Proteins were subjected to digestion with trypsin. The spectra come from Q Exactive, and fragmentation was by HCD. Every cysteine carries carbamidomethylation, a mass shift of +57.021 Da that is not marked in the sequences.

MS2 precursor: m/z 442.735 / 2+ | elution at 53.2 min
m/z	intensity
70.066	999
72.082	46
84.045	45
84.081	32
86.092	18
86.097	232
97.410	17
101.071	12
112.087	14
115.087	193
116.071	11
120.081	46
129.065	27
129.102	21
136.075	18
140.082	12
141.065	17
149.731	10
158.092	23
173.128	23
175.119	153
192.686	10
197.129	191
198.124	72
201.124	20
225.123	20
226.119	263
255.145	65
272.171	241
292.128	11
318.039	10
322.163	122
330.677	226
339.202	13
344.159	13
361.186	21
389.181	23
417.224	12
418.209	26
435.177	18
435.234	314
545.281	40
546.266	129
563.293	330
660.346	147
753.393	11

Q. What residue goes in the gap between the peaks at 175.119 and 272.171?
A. Delta = 97.052; match: proline (P) (residue mass 97.053).

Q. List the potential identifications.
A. [Gln->pyro-Glu]-QLPQYPR
Match probability: 0.99
Next best: none

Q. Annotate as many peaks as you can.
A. {"y1": 175.119, "y2": 272.171, "y3": 435.234, "y4": 563.293, "y5": 660.346, "y5++": 330.677, "b2": 225.123, "y1-NH3": 158.092, "y2-NH3": 255.145, "y3-H2O": 417.224, "y3-NH3": 418.209, "y4-H2O": 545.281, "y4-NH3": 546.266, "y5-NH3++": 322.163, "a1": 84.045, "a2": 197.129, "internal-PQ-CO": 198.124, "internal-PQ": 226.119, "internal-QY": 292.128, "internal-LPQ": 339.202, "internal-PQY": 389.181, "immonium P": 70.066, "immonium L/I": 86.097, "immonium Q": 101.071, "immonium R-NH3": 112.087, "immonium Y": 136.075}

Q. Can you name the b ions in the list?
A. b2.

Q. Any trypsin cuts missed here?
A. None were missed.